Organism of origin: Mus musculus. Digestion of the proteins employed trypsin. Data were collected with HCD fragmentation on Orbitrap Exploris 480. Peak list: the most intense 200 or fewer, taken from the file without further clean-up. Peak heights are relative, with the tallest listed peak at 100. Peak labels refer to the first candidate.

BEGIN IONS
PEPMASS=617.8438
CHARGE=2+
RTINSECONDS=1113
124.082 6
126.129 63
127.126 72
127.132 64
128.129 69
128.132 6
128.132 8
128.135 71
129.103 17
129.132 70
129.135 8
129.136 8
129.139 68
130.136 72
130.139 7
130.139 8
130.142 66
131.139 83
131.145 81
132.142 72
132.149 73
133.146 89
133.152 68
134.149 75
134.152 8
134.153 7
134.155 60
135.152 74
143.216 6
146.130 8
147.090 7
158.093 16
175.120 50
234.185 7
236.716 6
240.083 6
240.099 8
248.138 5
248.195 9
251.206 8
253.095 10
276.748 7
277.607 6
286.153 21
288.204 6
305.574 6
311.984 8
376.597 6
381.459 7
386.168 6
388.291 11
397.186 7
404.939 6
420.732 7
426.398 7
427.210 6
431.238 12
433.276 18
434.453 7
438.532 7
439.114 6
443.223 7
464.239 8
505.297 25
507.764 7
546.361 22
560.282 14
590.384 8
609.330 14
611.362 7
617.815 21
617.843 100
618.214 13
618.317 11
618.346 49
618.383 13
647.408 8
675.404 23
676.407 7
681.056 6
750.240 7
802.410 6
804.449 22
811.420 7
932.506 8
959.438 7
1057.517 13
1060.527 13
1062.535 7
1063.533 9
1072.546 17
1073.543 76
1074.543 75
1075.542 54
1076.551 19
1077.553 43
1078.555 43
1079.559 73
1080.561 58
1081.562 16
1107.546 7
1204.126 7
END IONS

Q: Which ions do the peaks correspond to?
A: y1 +R 175.120; y3 +QQ 431.238; y4 +E 560.282; y6 +LE 802.410; b1 +[+304.2071]-Q 433.276; b2 +L 546.361; b3 +E 675.404; b4 +E 804.449; b5 +Q 932.506; y1-NH3 158.093; y2-NH3 286.153; a3 647.408; prec-NH3++ 609.330; prec++ 617.843; internal EQQ 386.168; tag reporter 126.129; tag reporter 127.126; tag reporter 127.132; tag reporter 128.129; tag reporter 128.132; tag reporter 128.132; tag reporter 128.135; tag reporter 129.132; tag reporter 129.135; tag reporter 129.136; tag reporter 129.139; tag reporter 130.136; tag reporter 130.139; tag reporter 130.139; tag reporter 130.142; tag reporter 131.139; tag reporter 131.145; tag reporter 132.142; tag reporter 132.149; tag reporter 133.146; tag reporter 133.152; tag reporter 134.149; tag reporter 134.152; tag reporter 134.153; tag reporter 134.155; tag reporter 135.152; prec++ isotope 618.346; b3 isotope 676.407

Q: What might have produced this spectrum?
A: [+304.2071]-QLEEQQR (very likely, 90%)